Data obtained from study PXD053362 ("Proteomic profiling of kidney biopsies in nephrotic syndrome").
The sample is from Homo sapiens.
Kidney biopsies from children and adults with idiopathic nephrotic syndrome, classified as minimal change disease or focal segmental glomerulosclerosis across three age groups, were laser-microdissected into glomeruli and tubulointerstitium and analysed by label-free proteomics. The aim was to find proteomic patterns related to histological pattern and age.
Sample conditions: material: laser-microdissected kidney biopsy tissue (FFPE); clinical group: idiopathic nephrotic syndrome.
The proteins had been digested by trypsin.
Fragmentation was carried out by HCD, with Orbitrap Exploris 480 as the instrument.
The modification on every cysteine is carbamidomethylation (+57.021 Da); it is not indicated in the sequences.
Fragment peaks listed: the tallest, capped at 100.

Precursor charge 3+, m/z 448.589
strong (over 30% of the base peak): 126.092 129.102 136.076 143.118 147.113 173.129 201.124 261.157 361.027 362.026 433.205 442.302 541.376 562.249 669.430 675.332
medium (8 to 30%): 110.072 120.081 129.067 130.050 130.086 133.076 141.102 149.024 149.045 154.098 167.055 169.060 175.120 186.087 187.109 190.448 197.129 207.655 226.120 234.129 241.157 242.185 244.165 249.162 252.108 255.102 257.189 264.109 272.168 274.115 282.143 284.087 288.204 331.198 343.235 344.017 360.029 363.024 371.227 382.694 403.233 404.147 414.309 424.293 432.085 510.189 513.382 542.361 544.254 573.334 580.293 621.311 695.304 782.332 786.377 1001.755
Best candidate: VK[+14.0157]TVVQLEGDNK
Assignment confidence: high, 85%
Formula: C58H102N16O20
Observed mass: 1342.745 Da
Residues the ladder does not order: V1-K2, G9-D10
Peak assignments: y1 = 147.113 | y2 = 261.157 | y4 = 433.205 | y5 = 562.249 | y6 = 675.332 | b2 = 242.185 | b3 = 343.235 | b4 = 442.302 | b5 = 541.376 | b6 = 669.430 | y1-H2O = 129.102 | y1-NH3 = 130.086 | b4-H2O = 424.293 | a4 = 414.309